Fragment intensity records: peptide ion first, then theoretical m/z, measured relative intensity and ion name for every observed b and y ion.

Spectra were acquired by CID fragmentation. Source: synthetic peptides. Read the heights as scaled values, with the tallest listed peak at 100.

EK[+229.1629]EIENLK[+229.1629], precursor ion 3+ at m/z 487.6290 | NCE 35
858.477(5.00) (b5)
732.445(17.00) (y4)
729.434(14.00) (b4)
666.419(8.00) (y7++)
616.350(18.01) (b3)
603.403(29.00) (y3)
543.306(38.99) (b7++)
489.360(1.00) (y2)
429.742(31.01) (b5++)
423.268(6.00) (y5++)
376.276(100.00) (y1)
366.726(12.00) (y4++)
365.221(10.00) (b4++)
308.679(4.00) (b3++)
302.205(8.00) (y3++)
245.184(3.00) (y2++)
244.158(3.00) (b2++)

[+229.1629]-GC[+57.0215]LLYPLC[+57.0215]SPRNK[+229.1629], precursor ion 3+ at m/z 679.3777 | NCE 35
1476.819(3.23) (y10)
1363.735(3.23) (y9)
1293.653(9.68) (b9)
1206.621(6.45) (b8)
1200.672(56.45) (y8)
1103.619(6.45) (y7)
1046.591(16.13) (b7)
990.535(4.84) (y6)
933.507(8.06) (b6)
875.471(22.58) (y12++)
836.454(100.00) (b5)
830.929(32.25) (b12++)
830.505(19.36) (y5)
795.455(24.19) (y11++)
773.907(14.51) (b11++)
743.473(9.68) (y4)
738.913(40.33) (y10++)
682.371(6.45) (y9++)
646.420(9.68) (y3)
600.840(85.50) (y8++)
560.306(56.45) (b3)
552.313(3.23) (y7++)
495.771(1.61) (y6++)
490.319(16.13) (y2)
447.222(20.97) (b2)
415.756(14.51) (y5++)
376.276(37.08) (y1)
372.240(9.68) (y4++)
323.714(1.61) (y3++)
287.192(4.84) (b1)

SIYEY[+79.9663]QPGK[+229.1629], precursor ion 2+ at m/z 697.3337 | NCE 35
1193.544(2.00) (y7)
1030.481(5.00) (y6)
1018.392(4.00) (b8)
961.370(2.00) (b7)
901.438(17.00) (y5)
864.318(45.00) (b6)
736.259(12.00) (b5)
658.409(18.99) (y4)
653.818(3.00) (y8++)
597.276(62.99) (y7++)
530.350(100.00) (y3)
515.744(4.00) (y6++)
493.229(4.00) (b4)
433.297(4.00) (y2)
376.276(8.00) (y1)
364.187(3.00) (b3)

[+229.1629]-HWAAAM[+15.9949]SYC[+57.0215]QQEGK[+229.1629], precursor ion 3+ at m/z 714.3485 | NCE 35
1451.640(2.53) (b10)
1323.581(5.06) (b9)
1228.583(5.06) (y8)
1163.551(13.93) (b8)
1141.551(3.80) (y7)
1000.487(3.80) (b7)
978.488(18.98) (y6)
913.455(12.66) (b6)
887.908(6.33) (y13++)
883.385(13.93) (b13++)
854.874(100.00) (b12++)
818.457(17.72) (y5)
794.868(2.53) (y12++)
790.353(72.17) (b11++)
766.420(11.40) (b5)
759.350(5.06) (y11++)
726.324(21.52) (b10++)
695.383(16.46) (b4)
690.398(36.72) (y4)
688.313(7.59) (y9++)
662.294(32.91) (b9++)
624.346(10.13) (b3)
614.795(6.33) (y8++)
582.279(8.86) (b8++)
571.279(5.06) (y7++)
562.340(56.98) (y3)
553.308(5.06) (b2)
500.747(11.40) (b7++)
489.747(13.93) (y6++)
457.231(15.19) (b6++)
433.297(73.44) (y2)
409.732(3.80) (y5++)
383.714(6.33) (b5++)
376.276(10.13) (y1)
367.229(5.06) (b1)
348.195(3.80) (b4++)
345.703(1.27) (y4++)
312.676(3.80) (b3++)

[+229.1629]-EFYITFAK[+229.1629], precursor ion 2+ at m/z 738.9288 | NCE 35
1118.645(38.99) (y7)
1101.582(17.00) (b7)
1030.545(13.00) (b6)
971.576(45.00) (y6)
883.476(28.00) (b5)
808.513(52.00) (y5)
782.429(54.00) (b4)
695.429(100.00) (y4)
669.345(83.98) (b3)
594.381(41.99) (y3)
506.281(46.00) (b2)
447.313(36.01) (y2)
376.276(33.01) (y1)
359.213(47.00) (b1)

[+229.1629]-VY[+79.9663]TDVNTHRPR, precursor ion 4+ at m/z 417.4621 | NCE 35
788.343(20.00) (b4)
673.316(4.00) (b3)
572.268(26.00) (b2)
565.332(1.00) (y4)
548.286(26.00) (y9++)
497.762(54.98) (y8++)
465.892(2.00) (b9+++)
446.870(12.00) (y10+++)
440.249(60.01) (y7++)
428.273(1.00) (y3)
390.715(100.00) (y6++)
365.860(15.00) (y9+++)
333.693(22.00) (y5++)
332.177(9.00) (y8+++)
329.239(39.99) (b1)
293.835(50.00) (y7+++)
283.169(5.00) (y4++)
272.172(4.00) (y2)
260.812(3.00) (y6+++)
222.798(1.00) (y5+++)
214.640(3.00) (y3++)
175.119(16.00) (y1)

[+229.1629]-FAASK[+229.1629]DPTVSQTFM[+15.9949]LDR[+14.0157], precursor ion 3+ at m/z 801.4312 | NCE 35
1324.657(14.00) (y11)
1107.579(8.00) (b16++)
1078.630(2.00) (b6)
1027.488(2.00) (y8)
1013.527(2.00) (y16++)
993.524(1.00) (b14++)
978.009(1.00) (y15++)
963.603(1.00) (b5)
920.006(2.00) (b13++)
846.472(1.00) (b12++)
731.919(1.00) (b10++)
688.403(5.00) (b9++)
638.869(3.00) (b8++)
539.818(100.00) (b6++)
519.313(1.00) (b3)
482.305(2.00) (b5++)
448.276(1.00) (b2)
377.239(2.00) (b1)

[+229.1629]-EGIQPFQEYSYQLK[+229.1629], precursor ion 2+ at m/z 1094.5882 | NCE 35
1829.964(11.00) (y13)
1812.901(12.00) (b13)
1772.942(2.00) (y12)
1699.817(12.00) (b12)
1659.858(13.00) (y11)
1571.758(5.00) (b11)
1531.799(100.00) (y10)
1434.747(7.00) (y9)
1408.695(7.00) (b10)
1321.663(12.00) (b9)
1287.678(12.00) (y8)
1159.620(20.00) (y7)
1158.599(20.00) (b8)
1030.577(29.00) (y6)
1029.557(14.00) (b7)
901.498(9.00) (b6)
867.514(20.00) (y5)
780.482(11.00) (y4)
766.403(1.00) (y10++)
754.430(2.00) (b5)
657.377(58.01) (b4)
617.418(9.00) (y3)
529.318(25.00) (b3)
489.360(9.00) (y2)
416.234(14.00) (b2)
376.276(10.00) (y1)
359.213(8.00) (b1)

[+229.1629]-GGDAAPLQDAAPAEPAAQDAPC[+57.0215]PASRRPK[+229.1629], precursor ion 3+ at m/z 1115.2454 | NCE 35
1975.956(21.00) (b19)
1850.986(1.00) (y15)
1529.272(2.00) (y28++)
1500.762(1.00) (y27++)
1493.743(15.00) (b14)
1483.800(1.00) (y11)
1443.248(64.01) (y26++)
1436.204(2.00) (b27++)
1407.729(9.00) (y25++)
1372.211(24.00) (y24++)
1368.773(16.00) (y10)
1364.701(4.00) (b13)
1358.153(1.00) (b26++)
1323.685(1.00) (y23++)
1267.143(3.00) (y22++)
1203.113(7.00) (y21++)
1196.611(13.00) (b11)
1145.600(43.99) (y20++)
1125.574(3.00) (b10)
1074.563(10.00) (y18++)
1054.537(34.01) (b9)
1026.036(2.00) (y17++)
990.518(1.00) (y16++)
939.510(4.00) (b8)
925.996(30.00) (y15++)
841.952(1.00) (y13++)
811.451(2.00) (b7)
742.404(2.00) (y11++)
684.890(100.00) (y10++)
649.372(4.00) (y9++)
629.430(1.00) (y3)
601.314(16.00) (b5)
530.277(7.00) (b4)
520.830(1.00) (y7++)
473.328(4.00) (y2)
459.240(20.00) (b3)

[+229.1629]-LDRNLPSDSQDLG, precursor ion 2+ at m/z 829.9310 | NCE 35
1316.608(1.00) (y12)
1201.581(6.00) (y11)
1140.621(6.00) (b8)
841.509(6.00) (b5)
818.353(3.00) (y8)
792.415(20.00) (b12++)
735.873(100.00) (b11++)
728.425(3.00) (b4)
678.359(5.00) (b10++)
614.382(5.00) (b3)
570.814(56.98) (b8++)
513.301(2.00) (b7++)
458.281(8.00) (b2)